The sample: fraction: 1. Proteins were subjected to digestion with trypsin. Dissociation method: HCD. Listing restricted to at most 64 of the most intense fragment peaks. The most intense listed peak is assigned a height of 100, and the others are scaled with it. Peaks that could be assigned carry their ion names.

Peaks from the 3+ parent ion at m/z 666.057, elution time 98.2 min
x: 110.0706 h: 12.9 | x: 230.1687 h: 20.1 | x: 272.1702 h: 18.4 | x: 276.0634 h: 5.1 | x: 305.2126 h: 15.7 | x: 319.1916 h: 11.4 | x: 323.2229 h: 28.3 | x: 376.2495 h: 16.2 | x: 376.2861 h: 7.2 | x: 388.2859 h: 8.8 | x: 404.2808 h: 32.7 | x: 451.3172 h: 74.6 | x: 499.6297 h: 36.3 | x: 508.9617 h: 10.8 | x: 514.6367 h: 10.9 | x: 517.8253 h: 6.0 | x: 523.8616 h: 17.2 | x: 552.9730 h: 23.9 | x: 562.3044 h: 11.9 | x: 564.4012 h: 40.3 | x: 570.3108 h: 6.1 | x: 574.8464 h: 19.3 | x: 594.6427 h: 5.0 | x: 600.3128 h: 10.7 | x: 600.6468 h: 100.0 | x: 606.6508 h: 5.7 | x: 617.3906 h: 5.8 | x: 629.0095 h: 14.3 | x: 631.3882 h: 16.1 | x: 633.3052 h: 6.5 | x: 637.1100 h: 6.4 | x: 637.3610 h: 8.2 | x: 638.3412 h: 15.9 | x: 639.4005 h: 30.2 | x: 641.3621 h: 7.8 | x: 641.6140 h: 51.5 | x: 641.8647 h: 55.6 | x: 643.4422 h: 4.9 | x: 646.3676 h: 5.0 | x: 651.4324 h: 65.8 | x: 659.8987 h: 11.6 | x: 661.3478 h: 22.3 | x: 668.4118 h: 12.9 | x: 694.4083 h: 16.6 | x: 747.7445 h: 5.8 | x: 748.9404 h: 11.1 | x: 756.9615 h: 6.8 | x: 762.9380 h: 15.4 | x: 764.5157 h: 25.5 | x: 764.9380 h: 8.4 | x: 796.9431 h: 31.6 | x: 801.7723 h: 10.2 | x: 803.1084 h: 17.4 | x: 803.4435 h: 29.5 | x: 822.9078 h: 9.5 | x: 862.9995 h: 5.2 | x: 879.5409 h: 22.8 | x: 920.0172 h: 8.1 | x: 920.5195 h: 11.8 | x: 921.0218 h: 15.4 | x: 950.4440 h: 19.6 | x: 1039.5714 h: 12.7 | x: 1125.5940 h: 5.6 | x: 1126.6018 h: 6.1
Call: unidentified